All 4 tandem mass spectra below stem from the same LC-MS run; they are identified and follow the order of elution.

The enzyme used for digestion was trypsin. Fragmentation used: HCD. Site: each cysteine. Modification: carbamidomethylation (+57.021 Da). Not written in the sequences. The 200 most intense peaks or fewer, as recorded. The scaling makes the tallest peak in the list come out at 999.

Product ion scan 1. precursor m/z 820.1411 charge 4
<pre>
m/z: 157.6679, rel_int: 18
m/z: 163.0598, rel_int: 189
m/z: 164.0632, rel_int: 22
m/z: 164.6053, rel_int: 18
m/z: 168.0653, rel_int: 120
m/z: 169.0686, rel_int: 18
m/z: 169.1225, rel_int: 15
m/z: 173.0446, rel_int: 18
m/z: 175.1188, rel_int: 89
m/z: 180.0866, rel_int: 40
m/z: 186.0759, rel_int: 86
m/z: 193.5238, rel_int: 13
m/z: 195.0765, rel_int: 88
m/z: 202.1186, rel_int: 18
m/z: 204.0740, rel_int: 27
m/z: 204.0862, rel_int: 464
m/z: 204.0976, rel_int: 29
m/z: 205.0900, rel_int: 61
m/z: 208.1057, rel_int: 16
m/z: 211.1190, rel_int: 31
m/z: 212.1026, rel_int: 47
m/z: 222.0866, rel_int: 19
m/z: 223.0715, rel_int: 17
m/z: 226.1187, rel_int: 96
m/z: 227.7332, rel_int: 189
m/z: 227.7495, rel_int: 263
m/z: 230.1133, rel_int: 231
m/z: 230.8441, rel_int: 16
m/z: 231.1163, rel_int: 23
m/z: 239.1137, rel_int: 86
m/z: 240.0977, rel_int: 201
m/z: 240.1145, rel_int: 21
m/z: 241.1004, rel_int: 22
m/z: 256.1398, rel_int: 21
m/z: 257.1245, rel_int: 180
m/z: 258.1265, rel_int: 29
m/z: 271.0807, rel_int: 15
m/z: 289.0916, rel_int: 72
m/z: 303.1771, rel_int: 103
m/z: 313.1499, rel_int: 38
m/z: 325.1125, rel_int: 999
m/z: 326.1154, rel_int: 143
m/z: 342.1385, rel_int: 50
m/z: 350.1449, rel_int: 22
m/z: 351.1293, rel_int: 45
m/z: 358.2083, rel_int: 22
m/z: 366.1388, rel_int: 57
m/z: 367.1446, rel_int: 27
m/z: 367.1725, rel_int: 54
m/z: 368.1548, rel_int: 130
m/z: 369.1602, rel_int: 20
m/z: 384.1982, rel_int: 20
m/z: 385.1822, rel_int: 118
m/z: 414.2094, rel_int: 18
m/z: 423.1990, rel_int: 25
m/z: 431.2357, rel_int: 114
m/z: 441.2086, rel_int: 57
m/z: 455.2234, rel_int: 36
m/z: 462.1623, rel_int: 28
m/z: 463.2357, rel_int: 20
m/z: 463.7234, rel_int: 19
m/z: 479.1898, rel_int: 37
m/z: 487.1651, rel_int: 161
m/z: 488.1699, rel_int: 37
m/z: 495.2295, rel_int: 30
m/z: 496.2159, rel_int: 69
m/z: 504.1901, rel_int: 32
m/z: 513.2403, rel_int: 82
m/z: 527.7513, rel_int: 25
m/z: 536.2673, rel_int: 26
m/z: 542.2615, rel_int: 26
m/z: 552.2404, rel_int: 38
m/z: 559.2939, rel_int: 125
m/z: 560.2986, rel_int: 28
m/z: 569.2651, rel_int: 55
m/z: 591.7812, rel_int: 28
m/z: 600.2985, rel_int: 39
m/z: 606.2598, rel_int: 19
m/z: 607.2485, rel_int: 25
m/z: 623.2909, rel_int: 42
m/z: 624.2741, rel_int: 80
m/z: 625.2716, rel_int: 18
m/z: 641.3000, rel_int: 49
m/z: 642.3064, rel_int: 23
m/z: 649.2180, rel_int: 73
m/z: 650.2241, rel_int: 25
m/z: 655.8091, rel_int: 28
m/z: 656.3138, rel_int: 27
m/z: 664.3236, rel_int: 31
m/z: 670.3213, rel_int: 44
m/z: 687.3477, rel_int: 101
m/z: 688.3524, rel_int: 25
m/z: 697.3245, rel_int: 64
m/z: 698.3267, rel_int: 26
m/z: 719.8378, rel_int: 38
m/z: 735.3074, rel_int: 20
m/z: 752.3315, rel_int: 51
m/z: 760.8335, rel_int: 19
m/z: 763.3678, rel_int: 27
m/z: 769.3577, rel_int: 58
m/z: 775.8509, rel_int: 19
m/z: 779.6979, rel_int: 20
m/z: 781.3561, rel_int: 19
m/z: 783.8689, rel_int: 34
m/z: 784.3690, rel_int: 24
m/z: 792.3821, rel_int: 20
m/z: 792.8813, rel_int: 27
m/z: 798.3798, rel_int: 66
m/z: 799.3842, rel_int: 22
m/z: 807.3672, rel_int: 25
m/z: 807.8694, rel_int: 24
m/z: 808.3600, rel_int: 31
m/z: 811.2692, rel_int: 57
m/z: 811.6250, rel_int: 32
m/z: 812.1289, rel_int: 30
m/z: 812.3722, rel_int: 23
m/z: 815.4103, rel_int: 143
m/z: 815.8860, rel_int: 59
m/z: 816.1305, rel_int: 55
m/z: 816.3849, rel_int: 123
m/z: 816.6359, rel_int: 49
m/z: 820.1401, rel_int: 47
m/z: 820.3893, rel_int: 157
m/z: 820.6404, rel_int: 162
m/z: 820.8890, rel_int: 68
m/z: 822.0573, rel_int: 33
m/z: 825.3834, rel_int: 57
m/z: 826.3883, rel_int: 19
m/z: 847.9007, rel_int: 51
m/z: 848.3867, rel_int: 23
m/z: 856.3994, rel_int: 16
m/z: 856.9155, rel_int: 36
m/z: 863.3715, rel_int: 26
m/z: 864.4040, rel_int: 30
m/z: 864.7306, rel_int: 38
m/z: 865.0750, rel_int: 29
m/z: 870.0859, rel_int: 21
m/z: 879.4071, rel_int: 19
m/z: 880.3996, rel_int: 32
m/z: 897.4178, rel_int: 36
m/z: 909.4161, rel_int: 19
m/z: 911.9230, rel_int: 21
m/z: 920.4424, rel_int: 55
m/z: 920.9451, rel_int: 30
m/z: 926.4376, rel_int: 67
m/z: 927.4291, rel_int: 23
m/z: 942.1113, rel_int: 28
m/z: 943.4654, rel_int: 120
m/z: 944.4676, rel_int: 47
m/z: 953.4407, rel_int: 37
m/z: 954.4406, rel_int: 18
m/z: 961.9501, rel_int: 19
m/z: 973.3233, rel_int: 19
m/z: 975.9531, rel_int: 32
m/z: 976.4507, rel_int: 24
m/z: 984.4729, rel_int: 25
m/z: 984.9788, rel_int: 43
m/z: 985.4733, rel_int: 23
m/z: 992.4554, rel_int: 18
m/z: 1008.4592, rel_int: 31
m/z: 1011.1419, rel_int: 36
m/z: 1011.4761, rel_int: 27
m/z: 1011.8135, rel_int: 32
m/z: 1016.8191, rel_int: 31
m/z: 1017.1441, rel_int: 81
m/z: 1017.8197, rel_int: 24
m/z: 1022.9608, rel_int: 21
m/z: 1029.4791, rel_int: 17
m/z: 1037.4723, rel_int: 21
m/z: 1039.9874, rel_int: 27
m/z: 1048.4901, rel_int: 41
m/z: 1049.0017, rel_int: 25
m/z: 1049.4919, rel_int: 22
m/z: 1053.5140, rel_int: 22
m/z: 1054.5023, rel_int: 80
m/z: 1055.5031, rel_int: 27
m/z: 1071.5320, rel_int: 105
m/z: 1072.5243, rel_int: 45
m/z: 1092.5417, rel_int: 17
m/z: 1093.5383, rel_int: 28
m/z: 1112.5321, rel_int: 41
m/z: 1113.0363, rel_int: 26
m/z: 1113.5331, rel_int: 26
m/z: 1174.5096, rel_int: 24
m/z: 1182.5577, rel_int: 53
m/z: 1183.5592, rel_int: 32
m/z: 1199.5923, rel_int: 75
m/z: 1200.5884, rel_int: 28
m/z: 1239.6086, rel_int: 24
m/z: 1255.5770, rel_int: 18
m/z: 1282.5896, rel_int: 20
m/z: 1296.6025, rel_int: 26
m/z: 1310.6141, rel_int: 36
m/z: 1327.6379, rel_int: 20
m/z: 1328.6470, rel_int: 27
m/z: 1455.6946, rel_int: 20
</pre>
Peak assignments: y1 175.1188 | y2 303.1771 | y3 431.2357 | y4 559.2939 | y5 687.3477 | y6 815.4103 | y7 943.4654 | y8 1071.5320 | y8 2+ 536.2673 | y9 1199.5923 | y9 2+ 600.2985 | y10 1327.6379 | y10 2+ 664.3236 | y11 1455.6946 | y12 2+ 792.3821 | y13 2+ 856.3994 | y14 2+ 920.4424 | y15 2+ 984.4729 | y16 2+ 1048.4901 | y17 2+ 1112.5321 | b2 230.1133 | b4 455.2234 | b5 542.2615 | b6 670.3213 | b7 798.3798 | b8 926.4376 | b9 1054.5023 | b10 1182.5577 | b11 1310.6141 | y3-NH3 414.2094 | y7-NH3 2+ 463.7234 | y8-NH3 2+ 527.7513 | y9-NH3 2+ 591.7812 | y10-NH3 2+ 655.8091 | y11-NH3 2+ 719.8378 | y12-NH3 2+ 783.8689 | y13-NH3 2+ 847.9007 | y14-NH3 2+ 911.9230 | y15-NH3 2+ 975.9531 | y16-NH3 2+ 1039.9874 | b2-H2O 212.1026 | b7-NH3 781.3561 | b8-NH3 909.4161 | b9-NH3 1037.4723 | a2 202.1186 | precursor-NH3 4+ 815.8860 | precursor 4+ 820.1401 | int(PQS) 313.1499 | int(QQQ) 385.1822 | int(QPQS) 441.2086 | int(QQQQ) 513.2403 | int(PQSQQ) 569.2651 | int(PQSQQQ) 697.3245 | b2 isotope 231.1163 | y4 isotope 560.2986 | y10-NH3 2+ isotope 656.3138 | y5 isotope 688.3524 | int(PQSQQQ) isotope 698.3267 | y12-NH3 2+ isotope 784.3690 | y12 2+ isotope 792.8813 | b7 isotope 799.3842 | precursor-NH3 4+ isotope 816.1305 | precursor-NH3 4+ 2nd isotope 816.3849 | precursor-NH3 4+ 3rd isotope 816.6359 | precursor 4+ isotope 820.3893 | precursor 4+ 2nd isotope 820.6404 | precursor 4+ 3rd isotope 820.8890 | y14 2+ isotope 920.9451 | y7 isotope 944.4676 | y15-NH3 2+ isotope 976.4507 | y15 2+ isotope 984.9788 | y15 2+ 2nd isotope 985.4733 | b9 isotope 1055.5031 | y17 2+ isotope 1113.0363 | y17 2+ 2nd isotope 1113.5331 | b10 isotope 1183.5592 | y9 isotope 1200.5884 | y10 isotope 1328.6470
Match: TQPQSQQQQQQQQQQQQQQQQQQQQR (0.99)
Neutral mass: 3276.535 Da

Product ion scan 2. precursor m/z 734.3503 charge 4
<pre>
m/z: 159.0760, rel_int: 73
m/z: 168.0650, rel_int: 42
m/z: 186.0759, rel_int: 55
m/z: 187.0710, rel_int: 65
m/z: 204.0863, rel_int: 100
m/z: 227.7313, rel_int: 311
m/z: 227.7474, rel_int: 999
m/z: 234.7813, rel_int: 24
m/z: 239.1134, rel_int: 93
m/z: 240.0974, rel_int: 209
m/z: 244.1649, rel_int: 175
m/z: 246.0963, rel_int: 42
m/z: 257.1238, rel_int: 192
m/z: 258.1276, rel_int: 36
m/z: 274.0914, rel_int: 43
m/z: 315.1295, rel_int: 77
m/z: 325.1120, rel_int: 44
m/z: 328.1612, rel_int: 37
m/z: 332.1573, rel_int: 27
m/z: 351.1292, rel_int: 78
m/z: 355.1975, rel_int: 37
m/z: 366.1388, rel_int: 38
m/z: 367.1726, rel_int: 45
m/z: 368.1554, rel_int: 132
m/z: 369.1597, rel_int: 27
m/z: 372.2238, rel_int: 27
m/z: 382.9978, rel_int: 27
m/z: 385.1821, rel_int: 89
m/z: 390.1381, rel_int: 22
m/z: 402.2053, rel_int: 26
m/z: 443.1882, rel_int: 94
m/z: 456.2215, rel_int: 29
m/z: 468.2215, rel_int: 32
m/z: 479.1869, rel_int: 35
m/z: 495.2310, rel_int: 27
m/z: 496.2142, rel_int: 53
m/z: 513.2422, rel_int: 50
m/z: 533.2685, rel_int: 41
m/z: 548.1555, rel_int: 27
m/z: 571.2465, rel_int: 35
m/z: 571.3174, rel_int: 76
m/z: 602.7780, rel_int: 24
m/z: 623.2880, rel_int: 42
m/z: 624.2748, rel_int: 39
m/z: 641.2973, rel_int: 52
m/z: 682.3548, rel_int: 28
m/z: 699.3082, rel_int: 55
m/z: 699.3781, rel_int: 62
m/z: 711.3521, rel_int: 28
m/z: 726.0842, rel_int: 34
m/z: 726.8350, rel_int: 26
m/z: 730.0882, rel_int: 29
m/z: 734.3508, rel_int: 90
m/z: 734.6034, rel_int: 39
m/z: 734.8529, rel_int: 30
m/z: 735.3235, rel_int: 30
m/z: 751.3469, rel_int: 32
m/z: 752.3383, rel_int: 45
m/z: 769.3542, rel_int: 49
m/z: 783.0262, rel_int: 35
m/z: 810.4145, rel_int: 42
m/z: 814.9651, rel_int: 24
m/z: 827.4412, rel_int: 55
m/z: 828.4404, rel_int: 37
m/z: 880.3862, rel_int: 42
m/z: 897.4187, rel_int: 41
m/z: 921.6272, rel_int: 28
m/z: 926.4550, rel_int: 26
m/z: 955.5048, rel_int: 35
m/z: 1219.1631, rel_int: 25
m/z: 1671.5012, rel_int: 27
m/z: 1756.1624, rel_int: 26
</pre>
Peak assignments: y2 244.1649 | y3 372.2238 | y5 571.3174 | y6 699.3781 | y7 827.4412 | y15 2+ 926.4550 | b2 187.0710 | b3 315.1295 | b4 443.1882 | b5 571.2465 | b6 699.3082 | y3-NH3 355.1975 | y6-NH3 682.3548 | y7-NH3 810.4145 | a2 159.0760 | precursor-NH3 4+ 730.0882 | precursor 4+ 734.3508 | int(AQQ) 328.1612 | int(QQQ) 385.1821 | int(AQQQ) 456.2215 | int(QQQQ) 513.2422 | precursor 4+ isotope 734.6034 | precursor 4+ 2nd isotope 734.8529 | y7 isotope 828.4404
Match: DAQQQQQQQQQQQQQQQQQAQQPK (0.99)
Neutral mass: 2933.372 Da

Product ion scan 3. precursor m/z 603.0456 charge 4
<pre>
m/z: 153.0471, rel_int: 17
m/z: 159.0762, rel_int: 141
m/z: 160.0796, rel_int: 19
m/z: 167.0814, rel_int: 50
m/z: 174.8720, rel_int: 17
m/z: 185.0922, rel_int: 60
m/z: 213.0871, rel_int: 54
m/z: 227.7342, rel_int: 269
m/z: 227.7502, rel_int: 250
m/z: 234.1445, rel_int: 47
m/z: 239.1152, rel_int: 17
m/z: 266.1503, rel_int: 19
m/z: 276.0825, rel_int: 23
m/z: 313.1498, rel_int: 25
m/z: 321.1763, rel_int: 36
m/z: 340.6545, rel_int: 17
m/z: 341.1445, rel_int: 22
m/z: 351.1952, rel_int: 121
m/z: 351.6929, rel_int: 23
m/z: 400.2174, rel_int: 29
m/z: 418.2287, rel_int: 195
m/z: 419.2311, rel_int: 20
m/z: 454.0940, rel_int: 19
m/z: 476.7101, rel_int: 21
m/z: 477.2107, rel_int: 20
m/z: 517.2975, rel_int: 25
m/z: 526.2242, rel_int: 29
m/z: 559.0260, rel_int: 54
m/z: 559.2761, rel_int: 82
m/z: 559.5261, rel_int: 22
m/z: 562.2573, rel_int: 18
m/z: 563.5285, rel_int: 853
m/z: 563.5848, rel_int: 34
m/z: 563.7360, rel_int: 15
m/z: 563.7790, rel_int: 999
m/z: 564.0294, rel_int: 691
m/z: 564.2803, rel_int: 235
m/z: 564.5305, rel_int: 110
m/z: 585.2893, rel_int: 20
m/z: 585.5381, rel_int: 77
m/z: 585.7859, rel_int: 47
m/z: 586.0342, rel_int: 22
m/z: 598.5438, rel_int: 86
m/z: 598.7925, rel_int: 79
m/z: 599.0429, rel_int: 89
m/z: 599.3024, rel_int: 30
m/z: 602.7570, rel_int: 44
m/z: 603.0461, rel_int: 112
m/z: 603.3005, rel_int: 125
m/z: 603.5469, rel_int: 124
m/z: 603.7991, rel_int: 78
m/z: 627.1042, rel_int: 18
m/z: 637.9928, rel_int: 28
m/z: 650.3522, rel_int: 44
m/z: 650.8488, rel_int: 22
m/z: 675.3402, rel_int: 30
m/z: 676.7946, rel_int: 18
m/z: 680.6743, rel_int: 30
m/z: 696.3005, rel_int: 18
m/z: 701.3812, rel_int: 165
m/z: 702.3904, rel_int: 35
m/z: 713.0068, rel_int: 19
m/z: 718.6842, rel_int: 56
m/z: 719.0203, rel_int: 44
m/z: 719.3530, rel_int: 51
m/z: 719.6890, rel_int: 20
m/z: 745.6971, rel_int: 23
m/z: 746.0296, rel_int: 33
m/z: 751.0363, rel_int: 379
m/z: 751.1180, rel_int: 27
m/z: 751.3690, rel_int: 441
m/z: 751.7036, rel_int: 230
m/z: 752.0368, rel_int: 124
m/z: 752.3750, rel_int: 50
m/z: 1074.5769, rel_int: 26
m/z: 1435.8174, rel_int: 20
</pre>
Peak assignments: y2 234.1445 | y3 321.1763 | y4 418.2287 | y5 517.2975 | y7 701.3812 | y7 2+ 351.1952 | y11 1074.5769 | y13 2+ 650.3522 | y21 3+ 718.6842 | y22 3+ 751.0363 | y22 4+ 563.5285 | y23 4+ 585.2893 | b2 159.0762 | y4-H2O 400.2174 | precursor-H2O 4+ 598.5438 | precursor-NH3 4+ 598.7925 | precursor 4+ 603.0461 | int(PQS) 313.1498 | int(PDQ) 341.1445 | int(PDQNA) 526.2242 | b2 isotope 160.0796 | y4 isotope 419.2311 | y22 4+ isotope 563.7790 | y22 4+ 2nd isotope 564.0294 | y22 4+ 3rd isotope 564.2803 | precursor-NH3 4+ isotope 599.0429 | precursor 4+ isotope 603.3005 | precursor 4+ 2nd isotope 603.5469 | precursor 4+ 3rd isotope 603.7991 | y13 2+ isotope 650.8488 | y7 isotope 702.3904 | y21 3+ isotope 719.0203 | y21 3+ 2nd isotope 719.3530 | y21 3+ 3rd isotope 719.6890 | y22 3+ isotope 751.3690 | y22 3+ 2nd isotope 751.7036 | y22 3+ 3rd isotope 752.0368
Match: ASPDQNASTHTPQSSAKPSVPSSK (0.90)
Neutral mass: 2408.153 Da

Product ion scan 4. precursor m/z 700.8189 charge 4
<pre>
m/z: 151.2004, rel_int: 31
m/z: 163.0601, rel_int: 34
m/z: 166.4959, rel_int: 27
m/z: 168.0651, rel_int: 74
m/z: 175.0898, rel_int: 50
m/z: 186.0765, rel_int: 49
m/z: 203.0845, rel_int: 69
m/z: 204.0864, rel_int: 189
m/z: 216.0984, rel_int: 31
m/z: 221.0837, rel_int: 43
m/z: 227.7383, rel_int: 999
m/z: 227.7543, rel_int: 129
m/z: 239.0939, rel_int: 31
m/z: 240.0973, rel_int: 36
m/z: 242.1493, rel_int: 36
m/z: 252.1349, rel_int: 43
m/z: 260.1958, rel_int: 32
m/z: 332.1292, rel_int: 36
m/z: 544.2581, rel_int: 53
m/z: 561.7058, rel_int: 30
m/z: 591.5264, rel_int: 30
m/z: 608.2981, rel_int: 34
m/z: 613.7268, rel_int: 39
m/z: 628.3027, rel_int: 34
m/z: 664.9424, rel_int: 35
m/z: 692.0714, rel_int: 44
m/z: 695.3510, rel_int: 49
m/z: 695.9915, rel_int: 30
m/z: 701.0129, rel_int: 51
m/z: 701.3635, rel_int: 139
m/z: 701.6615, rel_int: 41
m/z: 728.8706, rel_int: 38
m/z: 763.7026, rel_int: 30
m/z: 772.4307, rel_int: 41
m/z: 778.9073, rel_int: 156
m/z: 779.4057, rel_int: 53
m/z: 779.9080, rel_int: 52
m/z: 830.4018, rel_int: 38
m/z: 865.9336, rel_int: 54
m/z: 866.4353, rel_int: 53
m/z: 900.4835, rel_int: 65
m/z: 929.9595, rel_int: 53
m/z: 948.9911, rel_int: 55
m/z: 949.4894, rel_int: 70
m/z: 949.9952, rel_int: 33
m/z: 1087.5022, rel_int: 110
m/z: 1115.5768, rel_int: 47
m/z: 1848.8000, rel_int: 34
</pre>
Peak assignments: y2 260.1958 | y6 772.4307 | y7 900.4835 | y9 1115.5768 | y14 2+ 778.9073 | y16 2+ 865.9336 | b2 203.0845 | b3 332.1292 | a2 175.0898 | y14 2+ isotope 779.4057 | y14 2+ 2nd isotope 779.9080 | y16 2+ isotope 866.4353
Match: MAEESSSSSSSSSPTAATSQQQQQQLK (0.90)
Neutral mass: 2799.246 Da